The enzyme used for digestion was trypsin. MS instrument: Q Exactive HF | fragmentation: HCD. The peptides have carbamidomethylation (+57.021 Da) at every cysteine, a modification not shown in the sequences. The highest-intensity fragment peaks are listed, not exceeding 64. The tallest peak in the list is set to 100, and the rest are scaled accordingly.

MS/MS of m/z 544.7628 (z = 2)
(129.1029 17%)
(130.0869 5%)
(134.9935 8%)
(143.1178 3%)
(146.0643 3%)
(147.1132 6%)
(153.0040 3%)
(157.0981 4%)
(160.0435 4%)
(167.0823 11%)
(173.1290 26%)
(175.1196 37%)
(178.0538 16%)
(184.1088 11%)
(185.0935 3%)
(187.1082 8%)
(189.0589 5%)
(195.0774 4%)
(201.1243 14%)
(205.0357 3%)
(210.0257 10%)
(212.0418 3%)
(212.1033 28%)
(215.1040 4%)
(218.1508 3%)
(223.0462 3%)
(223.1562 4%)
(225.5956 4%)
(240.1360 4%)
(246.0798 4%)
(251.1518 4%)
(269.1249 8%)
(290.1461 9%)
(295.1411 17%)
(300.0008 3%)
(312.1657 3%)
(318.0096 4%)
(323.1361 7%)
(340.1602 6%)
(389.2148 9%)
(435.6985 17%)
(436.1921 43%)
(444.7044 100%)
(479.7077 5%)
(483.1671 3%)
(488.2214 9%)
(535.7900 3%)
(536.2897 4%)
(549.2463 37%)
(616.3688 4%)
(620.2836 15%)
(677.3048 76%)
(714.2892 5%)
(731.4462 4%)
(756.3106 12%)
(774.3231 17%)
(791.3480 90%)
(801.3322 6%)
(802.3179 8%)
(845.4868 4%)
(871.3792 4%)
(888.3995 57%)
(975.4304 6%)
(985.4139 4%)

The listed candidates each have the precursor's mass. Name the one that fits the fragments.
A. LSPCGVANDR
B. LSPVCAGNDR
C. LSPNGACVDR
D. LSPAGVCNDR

C, sequence LSPNGACVDR. Matches (b and y ions) = 8 for A, 8 for B, 12 for C and 8 for D.

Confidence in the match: secure
Matched peaks:
y1: 175.12
y2: 290.15
y3: 389.21
y4: 549.25
y5: 620.28
y6: 677.30
y7: 791.35
y8: 888.40
y8²⁺: 444.70
y9: 975.43
y9²⁺: 488.22
b2: 201.12
y7-NH3: 774.32
y8-NH3: 871.38
y8-H2O²⁺: 435.70
y8-NH3²⁺: 436.19
y9-NH3²⁺: 479.71
a2: 173.13
SP-CO internal: 157.10
SP-H2O internal: 167.08
PN-CO internal: 184.11
SP internal: 185.09
VD-CO internal: 187.11
PN internal: 212.10
VD internal: 215.10
PNG internal: 269.12
PNGA internal: 340.16